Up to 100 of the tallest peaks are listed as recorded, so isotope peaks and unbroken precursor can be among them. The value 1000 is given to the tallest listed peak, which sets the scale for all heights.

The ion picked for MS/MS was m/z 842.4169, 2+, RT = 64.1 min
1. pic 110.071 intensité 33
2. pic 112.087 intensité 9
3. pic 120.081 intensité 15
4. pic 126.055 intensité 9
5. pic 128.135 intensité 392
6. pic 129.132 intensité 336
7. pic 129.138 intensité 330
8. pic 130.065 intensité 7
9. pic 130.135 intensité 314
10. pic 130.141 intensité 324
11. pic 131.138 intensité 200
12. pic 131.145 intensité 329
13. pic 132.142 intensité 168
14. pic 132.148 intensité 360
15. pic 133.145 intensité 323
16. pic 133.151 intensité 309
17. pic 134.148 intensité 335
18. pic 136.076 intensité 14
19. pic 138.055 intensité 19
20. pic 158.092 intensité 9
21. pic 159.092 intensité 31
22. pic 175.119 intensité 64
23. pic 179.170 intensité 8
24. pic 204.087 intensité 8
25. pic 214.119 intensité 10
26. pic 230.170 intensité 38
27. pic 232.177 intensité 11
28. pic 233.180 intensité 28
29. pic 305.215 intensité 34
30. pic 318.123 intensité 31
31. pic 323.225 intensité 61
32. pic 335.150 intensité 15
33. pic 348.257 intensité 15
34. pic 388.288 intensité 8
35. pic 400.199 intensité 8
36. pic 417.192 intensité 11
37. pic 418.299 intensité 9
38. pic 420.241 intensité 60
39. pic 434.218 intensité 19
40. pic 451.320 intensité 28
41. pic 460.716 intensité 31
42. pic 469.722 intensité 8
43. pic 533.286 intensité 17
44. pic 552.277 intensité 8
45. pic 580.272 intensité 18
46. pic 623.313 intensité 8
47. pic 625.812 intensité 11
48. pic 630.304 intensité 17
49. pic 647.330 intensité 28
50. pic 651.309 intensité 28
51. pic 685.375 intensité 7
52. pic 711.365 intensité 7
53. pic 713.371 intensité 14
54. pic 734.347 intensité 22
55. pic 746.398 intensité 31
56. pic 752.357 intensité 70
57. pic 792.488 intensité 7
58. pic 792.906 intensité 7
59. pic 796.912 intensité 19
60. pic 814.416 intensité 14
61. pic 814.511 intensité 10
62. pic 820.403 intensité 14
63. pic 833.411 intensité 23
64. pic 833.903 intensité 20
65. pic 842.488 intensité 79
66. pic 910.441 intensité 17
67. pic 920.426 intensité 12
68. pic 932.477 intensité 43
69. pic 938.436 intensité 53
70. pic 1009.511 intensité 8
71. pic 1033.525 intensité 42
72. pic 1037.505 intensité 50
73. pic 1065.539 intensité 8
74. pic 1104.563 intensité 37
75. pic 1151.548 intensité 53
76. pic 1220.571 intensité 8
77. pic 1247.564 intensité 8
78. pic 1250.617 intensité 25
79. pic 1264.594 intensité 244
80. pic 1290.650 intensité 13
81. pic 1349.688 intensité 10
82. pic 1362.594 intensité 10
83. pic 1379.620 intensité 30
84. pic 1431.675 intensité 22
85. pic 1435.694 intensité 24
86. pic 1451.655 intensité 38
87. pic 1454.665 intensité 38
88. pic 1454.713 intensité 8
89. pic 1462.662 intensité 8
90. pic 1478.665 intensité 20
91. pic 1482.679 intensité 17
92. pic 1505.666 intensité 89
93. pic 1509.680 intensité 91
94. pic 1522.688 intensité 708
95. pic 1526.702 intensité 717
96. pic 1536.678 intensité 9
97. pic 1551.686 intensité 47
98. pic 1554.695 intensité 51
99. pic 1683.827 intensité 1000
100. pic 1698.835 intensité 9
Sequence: (tmtpro)-DC(cam)ATWVNVVC(cam)R - very strong
PTMs: a TMTpro tag on the N-terminus, carbamidomethylation on C2 and carbamidomethylation on C10 | Molecular formula: C65[13C]7H115N19[15N]2O21S2 | Monoisotopic mass: 1682.8193 Da | Error: -0.1 ppm | Share of listed intensity explained: 70% | Bonds covered: 10 of 10 | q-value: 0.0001 | Precursor neutral mass: 1682.819 Da
Fragment assignments: imm. R-17 112.087, reporter ion 128.135, reporter ion 129.132, reporter ion 129.138, reporter ion 130.135, reporter ion 130.141, reporter ion 131.138, reporter ion 131.145, reporter ion 132.142, reporter ion 132.148, reporter ion 133.145, reporter ion 133.151, reporter ion 134.148, y1-17 158.092, imm. W 159.092, y1 175.119, tag ion 305.215, y2-17 318.123, y2 335.150, WVN internal 400.199, y3-17 417.192, b1 420.241, y3 434.218, y4 533.286, a2 552.277, b2 580.272, a3 623.313, y5-17 630.304, y5 647.330, b3 651.309, b4-18 734.347, y6 746.398, b4 752.357, p-18^2+ 833.411, p-17^2+ 833.903, a5 910.441, b5-18 920.426, y7 932.477, b5 938.436, a6 1009.511, y8 1033.525, b6 1037.505, y9 1104.563, b7 1151.548, y10-17 1247.564, b8 1250.617, y10 1264.594, b9 1349.688, p 1683.827

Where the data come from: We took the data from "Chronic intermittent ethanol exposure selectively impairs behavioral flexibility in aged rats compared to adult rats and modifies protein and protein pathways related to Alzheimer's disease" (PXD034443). Material from Rattus norvegicus was analysed. Experimental condition: material: hippocampus; time: aged (70 weeks old at start); tmt mix: ethanol gavage and water gavage rats; fraction: 3. The protein sample was treated with trypsin for digestion. Acquired on Q Exactive HF.